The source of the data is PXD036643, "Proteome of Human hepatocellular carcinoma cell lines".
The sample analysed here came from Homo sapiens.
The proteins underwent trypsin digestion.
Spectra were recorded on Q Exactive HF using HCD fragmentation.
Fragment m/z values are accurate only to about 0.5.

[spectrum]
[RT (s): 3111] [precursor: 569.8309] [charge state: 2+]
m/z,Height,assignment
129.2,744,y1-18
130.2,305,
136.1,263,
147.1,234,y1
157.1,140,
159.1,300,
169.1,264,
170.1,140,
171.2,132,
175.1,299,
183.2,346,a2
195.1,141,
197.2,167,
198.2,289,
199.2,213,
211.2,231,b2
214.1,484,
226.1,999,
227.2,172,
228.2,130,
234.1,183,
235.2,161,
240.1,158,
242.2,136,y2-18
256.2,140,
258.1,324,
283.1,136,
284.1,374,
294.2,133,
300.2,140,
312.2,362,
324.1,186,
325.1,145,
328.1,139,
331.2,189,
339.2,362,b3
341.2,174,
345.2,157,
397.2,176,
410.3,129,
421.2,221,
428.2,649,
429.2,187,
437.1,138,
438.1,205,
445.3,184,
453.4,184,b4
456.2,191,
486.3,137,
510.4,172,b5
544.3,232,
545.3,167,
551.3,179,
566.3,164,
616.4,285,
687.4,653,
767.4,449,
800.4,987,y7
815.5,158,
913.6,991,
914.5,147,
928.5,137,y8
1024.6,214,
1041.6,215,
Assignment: LPQNGQLQLK (0.90)
Elemental formula: C50H87N15O15 | Share of listed intensity explained: 21% | Protein: FRAS1-related extracellular matrix protein 1 (FREM1, Q5H8C1) | Organism: Homo sapiens | Order taken from the database: L1-P2, Q6-L9